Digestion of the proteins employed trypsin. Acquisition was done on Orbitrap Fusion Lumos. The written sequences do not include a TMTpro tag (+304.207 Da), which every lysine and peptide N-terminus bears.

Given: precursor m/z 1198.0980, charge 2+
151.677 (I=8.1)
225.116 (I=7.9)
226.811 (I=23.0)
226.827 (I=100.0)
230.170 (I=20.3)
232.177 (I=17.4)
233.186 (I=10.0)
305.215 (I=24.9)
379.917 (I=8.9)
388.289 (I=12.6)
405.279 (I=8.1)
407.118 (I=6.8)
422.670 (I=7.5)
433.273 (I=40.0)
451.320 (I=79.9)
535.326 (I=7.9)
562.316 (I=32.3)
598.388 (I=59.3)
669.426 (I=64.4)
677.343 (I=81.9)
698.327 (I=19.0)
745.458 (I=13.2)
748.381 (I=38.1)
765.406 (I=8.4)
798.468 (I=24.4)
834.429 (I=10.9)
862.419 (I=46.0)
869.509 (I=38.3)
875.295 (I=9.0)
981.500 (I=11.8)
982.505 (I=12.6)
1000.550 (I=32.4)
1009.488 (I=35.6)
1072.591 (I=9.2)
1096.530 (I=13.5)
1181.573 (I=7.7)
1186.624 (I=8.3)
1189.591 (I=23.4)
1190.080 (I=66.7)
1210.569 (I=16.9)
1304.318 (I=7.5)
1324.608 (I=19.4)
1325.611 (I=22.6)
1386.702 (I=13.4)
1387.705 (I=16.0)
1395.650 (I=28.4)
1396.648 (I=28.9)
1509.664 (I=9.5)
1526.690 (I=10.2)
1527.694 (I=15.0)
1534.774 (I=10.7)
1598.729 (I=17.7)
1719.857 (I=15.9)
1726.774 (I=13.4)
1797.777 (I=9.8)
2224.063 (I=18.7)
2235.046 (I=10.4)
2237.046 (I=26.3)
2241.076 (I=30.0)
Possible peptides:
  QEDANFSNNAMAEAFK, confident, 99%
Modified residues: only the fixed ones; Elemental formula: C91[13C]14H161N23[15N]4O34S; Precursor error: +1.8 ppm; Cleavages seen: 15 of 15; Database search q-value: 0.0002; Observed mass: 2394.181 Da; Order not shown by the fragments: none
What each peak is: 305.22 is intact tag | 405.28 is a1 | 433.27 is b1 | 451.32 is y1 | 562.32 is b2 | 598.39 is y2 | 669.43 is y3 | 677.34 is b3 | 748.38 is b4 | 798.47 is y4 | 834.43 is a5 | 862.42 is b5 | 869.51 is y5 | 981.50 is a6 | 982.51 is a6 M+1 | 1000.55 is y6 | 1009.49 is b6 | 1096.53 is b7 | 1189.59 is precursor-NH3++ | 1210.57 is b8 | 1324.61 is b9 | 1325.61 is b9 M+1 | 1386.70 is y10 | 1387.71 is y10 M+1 | 1395.65 is b10 | 1396.65 is b10 M+1 | 1509.66 is b11-NH3 | 1526.69 is b11 | 1527.69 is b11 M+1 | 1726.77 is b13